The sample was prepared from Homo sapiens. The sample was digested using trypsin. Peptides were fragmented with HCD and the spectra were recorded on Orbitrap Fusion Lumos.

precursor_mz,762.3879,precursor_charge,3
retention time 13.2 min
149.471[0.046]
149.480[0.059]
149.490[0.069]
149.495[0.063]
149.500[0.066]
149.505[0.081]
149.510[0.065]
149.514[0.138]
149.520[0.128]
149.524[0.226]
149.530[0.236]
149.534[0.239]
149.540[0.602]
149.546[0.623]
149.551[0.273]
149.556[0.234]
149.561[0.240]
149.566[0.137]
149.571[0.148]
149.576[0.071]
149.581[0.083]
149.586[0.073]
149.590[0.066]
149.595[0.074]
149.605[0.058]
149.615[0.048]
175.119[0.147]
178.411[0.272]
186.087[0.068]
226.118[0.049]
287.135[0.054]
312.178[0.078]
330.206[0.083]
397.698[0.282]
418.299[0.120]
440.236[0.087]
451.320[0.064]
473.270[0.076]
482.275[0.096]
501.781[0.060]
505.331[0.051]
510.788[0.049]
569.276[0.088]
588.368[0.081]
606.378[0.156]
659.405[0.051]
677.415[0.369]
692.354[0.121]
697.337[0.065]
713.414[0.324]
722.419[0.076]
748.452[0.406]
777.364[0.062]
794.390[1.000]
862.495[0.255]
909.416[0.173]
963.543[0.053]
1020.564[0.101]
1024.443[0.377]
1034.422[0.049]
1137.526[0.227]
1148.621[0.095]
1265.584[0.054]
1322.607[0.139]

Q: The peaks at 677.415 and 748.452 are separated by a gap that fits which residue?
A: The two peaks differ by 71.037; this matches alanine (A), residue mass 71.037.

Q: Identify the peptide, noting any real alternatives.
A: [TMTpro]-LSTAANTGQIDDPQEQHR, firm

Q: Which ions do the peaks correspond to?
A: 175.119 = y1 | 186.087 = internal AN | 226.118 = internal PQ | 287.135 = internal ANT | 312.178 = y2 | 397.698 = y6 2+ | 418.299 = b1 | 440.236 = y3 | 505.331 = b2 | 569.276 = y4 | 588.368 = b3-H2O | 606.378 = b3 | 659.405 = b4-H2O | 677.415 = b4 | 697.337 = y5 | 748.452 = b5 | 777.364 = y6-NH3 | 794.390 = y6 | 862.495 = b6 | 909.416 = y7 | 963.543 = b7 | 1020.564 = b8 | 1024.443 = y8 | 1137.526 = y9 | 1148.621 = b9 | 1265.584 = y10 | 1322.607 = y11

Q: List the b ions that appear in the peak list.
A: b1, b2, b3, b4, b5, b6, b7, b8 and b9.

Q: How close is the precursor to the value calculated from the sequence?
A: Expected m/z 762.3862; deviation +2.2 ppm.